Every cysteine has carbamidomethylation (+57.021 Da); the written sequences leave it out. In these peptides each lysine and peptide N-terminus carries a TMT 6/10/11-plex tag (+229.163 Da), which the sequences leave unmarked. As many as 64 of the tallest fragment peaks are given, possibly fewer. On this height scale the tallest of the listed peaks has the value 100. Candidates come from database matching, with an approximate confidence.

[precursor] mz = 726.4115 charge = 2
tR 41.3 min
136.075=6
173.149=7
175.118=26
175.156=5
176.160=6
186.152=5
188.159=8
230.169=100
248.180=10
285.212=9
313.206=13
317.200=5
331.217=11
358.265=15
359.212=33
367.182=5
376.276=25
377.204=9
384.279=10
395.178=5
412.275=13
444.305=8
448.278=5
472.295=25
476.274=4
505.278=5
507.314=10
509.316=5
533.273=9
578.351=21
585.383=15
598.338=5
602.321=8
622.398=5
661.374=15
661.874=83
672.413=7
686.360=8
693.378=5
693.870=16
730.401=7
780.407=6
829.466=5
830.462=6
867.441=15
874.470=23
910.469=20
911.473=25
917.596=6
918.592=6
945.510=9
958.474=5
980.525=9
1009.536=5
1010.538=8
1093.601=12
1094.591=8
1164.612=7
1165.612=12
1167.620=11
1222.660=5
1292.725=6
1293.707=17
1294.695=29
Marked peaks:
| m/z | ion |
|---|---|
| 376.276 | y1 +K |
| 507.314 | y2 +M |
| 578.351 | y3 +A |
| 693.378 | y4 +D |
| 780.407 | y5 +S |
| 867.441 | y6 +S |
| 980.525 | y7 +L |
| 1093.601 | y8 +L |
| 359.212 | b1 +E |
| 472.295 | b2 +L |
| 585.383 | b3 +L |
| 672.413 | b4 +S |
| 874.470 | b6 +SD |
| 945.510 | b7 +A |
| 358.265 | y1-H2O |
| 331.217 | a1 |
| 444.305 | a2 |
| 230.169 | tag ion |
Candidate peptides:
1. ELLSSDAMK: 0.99
Monoisotopic mass: 1450.8107 Da
Bond coverage: 8 of 8
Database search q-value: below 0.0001
Protein: Inositol polyphosphate-5-phosphatase A (INPP5A, Q14642)
Protein positions: 74-82

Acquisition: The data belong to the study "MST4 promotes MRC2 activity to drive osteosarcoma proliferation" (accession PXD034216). Sampled organism(s): Homo sapiens. Conditions of this sample: strain: SaOS-2; material: osteosarcoma cells; tmt mix: MST4 overexpression and empty vector control, three replicates each. Digestion of the proteins employed trypsin. Fragmentation was carried out by HCD, with Orbitrap Fusion as the instrument.